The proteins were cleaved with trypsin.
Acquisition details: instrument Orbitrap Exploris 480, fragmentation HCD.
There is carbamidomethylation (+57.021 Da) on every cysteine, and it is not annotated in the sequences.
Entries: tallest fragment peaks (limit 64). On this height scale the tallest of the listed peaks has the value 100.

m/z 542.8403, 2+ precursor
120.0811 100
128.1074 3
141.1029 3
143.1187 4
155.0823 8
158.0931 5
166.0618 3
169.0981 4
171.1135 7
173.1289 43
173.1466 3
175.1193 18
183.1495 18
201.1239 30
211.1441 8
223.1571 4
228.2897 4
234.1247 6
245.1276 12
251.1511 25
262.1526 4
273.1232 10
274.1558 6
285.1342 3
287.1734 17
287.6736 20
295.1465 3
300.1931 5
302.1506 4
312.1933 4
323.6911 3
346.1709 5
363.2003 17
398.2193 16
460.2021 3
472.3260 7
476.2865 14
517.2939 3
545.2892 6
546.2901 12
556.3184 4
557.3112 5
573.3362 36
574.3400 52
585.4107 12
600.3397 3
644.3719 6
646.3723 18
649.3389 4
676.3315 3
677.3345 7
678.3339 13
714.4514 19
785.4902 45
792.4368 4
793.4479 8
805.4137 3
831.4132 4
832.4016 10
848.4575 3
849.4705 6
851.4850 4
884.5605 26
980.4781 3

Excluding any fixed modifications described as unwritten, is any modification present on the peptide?
No modifications to list.

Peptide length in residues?
A total of 10 residues.

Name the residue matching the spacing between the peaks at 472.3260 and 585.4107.
The gap amounts to 113.0847; the matching residue is leucine or isoleucine (L/I) at residue mass 113.0841.

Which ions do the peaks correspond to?
y1 +R at 175.1193; y4 +ALL at 472.3260; y5 +L at 585.4107; y6 +E at 714.4514; y7 +A at 785.4902; y8 +V at 884.5605; b2 +SL at 201.1239; b3 +V at 300.1931; y1-17 at 158.0931; a2 at 173.1289

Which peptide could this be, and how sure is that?
SLVAELALLR
Assignment confidence: 0.99

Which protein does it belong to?
U5 small nuclear ribonucleoprotein 200 kDa helicase (A0A8R2R9V3), residues 1362 to 1371.

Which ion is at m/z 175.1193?
Ion y1 is the peak at m/z 175.1193: the last residue (R), charge 1+.

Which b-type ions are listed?
b2 and b3.